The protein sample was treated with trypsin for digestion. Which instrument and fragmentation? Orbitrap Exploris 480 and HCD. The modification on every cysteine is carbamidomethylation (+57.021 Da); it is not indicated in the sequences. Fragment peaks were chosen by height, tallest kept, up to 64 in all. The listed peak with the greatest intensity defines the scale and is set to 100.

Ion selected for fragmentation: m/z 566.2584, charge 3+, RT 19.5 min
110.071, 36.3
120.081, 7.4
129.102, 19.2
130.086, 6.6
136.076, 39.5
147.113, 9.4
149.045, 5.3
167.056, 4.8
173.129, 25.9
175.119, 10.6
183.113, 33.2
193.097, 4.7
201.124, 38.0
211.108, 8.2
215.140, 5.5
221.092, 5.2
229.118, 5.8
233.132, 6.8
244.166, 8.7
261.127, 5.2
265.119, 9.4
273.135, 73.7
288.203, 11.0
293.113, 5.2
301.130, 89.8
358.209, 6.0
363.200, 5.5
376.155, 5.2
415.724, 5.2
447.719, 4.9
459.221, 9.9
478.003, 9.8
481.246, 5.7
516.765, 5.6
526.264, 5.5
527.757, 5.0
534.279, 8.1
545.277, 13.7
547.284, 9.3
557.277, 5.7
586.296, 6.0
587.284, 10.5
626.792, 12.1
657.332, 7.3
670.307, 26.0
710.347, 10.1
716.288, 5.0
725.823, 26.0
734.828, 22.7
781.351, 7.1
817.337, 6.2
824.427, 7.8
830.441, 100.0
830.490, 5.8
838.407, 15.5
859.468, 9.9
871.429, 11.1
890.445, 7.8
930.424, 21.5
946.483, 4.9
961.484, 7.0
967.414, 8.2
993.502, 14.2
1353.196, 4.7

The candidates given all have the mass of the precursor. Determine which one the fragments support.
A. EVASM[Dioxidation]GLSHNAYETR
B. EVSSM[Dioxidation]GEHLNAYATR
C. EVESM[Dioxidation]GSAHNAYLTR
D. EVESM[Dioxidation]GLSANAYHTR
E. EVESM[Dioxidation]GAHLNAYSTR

The peptide is EVESM[Dioxidation]GAHLNAYSTR (E). Match counts for b and y ions: 3 for A, 3 for B, 7 for C, 7 for D and 12 for E.

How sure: fairly high, 90%
Annotated peaks: 110.071 [Imm-H]; 136.076 [Imm-Y]; 175.119 [y1+]; 201.124 [a2+]; 211.108 [b2-H2O+]; 229.118 [b2+]; 363.200 [y3+]; 481.246 [y8++]; 516.765 [y9++]; 526.264 [y4+]; 545.277 [y10++]; 626.792 [y11++]; 670.307 [y12++]; 725.823 [y13-H2O++]; 734.828 [y13++]; 824.427 [y7+]; 961.484 [y8+]